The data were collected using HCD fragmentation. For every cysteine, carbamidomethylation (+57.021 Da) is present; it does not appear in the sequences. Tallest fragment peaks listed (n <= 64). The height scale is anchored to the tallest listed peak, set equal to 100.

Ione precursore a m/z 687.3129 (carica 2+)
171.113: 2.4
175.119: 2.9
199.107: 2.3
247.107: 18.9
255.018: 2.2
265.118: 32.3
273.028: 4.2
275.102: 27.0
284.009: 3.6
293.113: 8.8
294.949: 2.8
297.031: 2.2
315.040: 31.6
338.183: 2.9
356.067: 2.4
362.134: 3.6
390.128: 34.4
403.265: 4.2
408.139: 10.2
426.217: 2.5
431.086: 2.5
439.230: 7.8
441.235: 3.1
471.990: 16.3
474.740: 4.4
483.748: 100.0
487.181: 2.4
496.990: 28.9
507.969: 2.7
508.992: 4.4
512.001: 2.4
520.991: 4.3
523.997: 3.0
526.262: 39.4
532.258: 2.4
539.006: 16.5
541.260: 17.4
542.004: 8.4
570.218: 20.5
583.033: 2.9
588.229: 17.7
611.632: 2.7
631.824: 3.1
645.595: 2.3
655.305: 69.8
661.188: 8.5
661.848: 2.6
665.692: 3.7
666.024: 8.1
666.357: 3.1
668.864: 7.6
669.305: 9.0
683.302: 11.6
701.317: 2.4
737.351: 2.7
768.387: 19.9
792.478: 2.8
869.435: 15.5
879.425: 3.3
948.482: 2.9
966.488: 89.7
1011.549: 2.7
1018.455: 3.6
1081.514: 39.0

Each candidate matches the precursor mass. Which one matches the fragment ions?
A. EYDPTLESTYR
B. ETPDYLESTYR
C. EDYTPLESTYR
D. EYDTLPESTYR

Pick A, EYDPTLESTYR. Matched b and y ions by option: 13 for A, 6 for B, 9 for C and 11 for D.

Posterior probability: 0.99
Peak labels:
internal PT-28	171.11
y1	175.12
internal PT	199.11
a2	265.12
b2-18	275.10
b2	293.11
y2	338.18
b3-18	390.13
b3	408.14
y7-18^2	426.22
y3	439.23
internal PTLE	441.24
y8-18^2	474.74
y8^2	483.75
b4-18	487.18
y4	526.26
y9-18^2	532.26
y9^2	541.26
b5-18	588.23
y5	655.31
b6-18	701.32
y6	768.39
y7	869.44
y8-18	948.48
y8	966.49
y9	1081.51